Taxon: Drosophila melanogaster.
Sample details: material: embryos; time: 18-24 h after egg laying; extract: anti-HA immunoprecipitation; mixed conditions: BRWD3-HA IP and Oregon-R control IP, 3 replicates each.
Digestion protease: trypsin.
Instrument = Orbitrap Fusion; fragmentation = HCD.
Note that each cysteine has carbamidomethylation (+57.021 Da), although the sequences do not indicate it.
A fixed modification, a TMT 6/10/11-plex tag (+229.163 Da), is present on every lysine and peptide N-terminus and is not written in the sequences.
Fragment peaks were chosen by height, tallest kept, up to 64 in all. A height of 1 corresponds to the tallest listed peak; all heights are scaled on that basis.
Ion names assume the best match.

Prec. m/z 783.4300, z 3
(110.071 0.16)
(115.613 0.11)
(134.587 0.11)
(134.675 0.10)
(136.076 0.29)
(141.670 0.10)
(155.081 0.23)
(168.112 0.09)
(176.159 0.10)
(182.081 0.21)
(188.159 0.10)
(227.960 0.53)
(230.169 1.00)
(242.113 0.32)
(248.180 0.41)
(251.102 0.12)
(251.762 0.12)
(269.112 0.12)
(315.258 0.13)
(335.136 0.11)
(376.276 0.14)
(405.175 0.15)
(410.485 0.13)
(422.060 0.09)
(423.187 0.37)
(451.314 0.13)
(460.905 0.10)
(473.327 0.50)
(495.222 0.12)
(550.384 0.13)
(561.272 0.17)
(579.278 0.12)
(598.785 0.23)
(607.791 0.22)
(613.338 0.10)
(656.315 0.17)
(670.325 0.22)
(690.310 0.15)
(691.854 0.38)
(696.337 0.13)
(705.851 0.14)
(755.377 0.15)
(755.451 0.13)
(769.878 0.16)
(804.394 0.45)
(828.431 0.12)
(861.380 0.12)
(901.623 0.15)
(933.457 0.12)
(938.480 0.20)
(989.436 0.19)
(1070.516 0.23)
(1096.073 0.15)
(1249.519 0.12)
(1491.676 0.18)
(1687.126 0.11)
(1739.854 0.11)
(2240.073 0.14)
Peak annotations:
m/z 376.276: y1
m/z 473.327: y2
m/z 901.623: y4
m/z 451.314: y4++
m/z 550.384: y6++
m/z 561.272: b3
m/z 690.310: b4
m/z 861.380: b6
m/z 989.436: b7
m/z 1249.519: b9
m/z 938.480: b13++
m/z 230.169: intact tag
Possible peptides:
1. DTDENGQMEVVAKPK (99%)
Modifications: only the fixed ones
Molecular formula: C92[13C]12H173N22[15N]3O33S
Calculated monoisotopic mass: 2347.2662 Da
Matched intensity: 27%
Cleavages seen: 8 of 14
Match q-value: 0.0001
Protein's organism: Drosophila melanogaster
Precursor neutral mass: 2347.268 Da
Residues whose order the peaks leave open: D1-D3, N5-G6, M8-E9, A12-K13